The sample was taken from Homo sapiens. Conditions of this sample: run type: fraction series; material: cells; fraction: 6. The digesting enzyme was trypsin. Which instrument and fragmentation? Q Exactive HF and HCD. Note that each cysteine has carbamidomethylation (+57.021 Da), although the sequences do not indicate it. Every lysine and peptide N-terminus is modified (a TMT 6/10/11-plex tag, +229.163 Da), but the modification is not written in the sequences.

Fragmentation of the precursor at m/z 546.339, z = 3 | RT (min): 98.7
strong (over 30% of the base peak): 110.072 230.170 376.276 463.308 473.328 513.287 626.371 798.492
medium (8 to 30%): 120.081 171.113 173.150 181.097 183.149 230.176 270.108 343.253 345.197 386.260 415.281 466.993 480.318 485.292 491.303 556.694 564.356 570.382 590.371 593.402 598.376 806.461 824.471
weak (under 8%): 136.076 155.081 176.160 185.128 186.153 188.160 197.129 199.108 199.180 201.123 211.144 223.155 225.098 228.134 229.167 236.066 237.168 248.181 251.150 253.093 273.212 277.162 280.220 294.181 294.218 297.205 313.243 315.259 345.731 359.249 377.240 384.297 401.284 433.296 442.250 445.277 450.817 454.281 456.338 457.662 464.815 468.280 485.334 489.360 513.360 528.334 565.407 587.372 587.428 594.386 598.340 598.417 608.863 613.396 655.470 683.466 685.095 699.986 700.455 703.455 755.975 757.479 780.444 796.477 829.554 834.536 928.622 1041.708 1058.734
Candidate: DPALPTLLNPK
Assignment confidence: 99%
Modifications: only the fixed ones
Calculated mass: 1635.9965 Da
Share of listed intensity explained: 39%
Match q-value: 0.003
From protein: Mannosyl-oligosaccharide glucosidase (MOGS, Q13724)
Order not fixed by the main ion series: P5-T6
Ion assignments: intact tag (230.170), y2²⁺ (237.168), b1 (345.197), y1-NH3 (359.249), y1 (376.276), b2 (442.250), y2 (473.328), a3 (485.292), b3 (513.287), y3 (587.372), a4 (598.376), b4 (626.371), y4 (700.455), a6 (796.477), b6-H2O (806.461), b6 (824.471)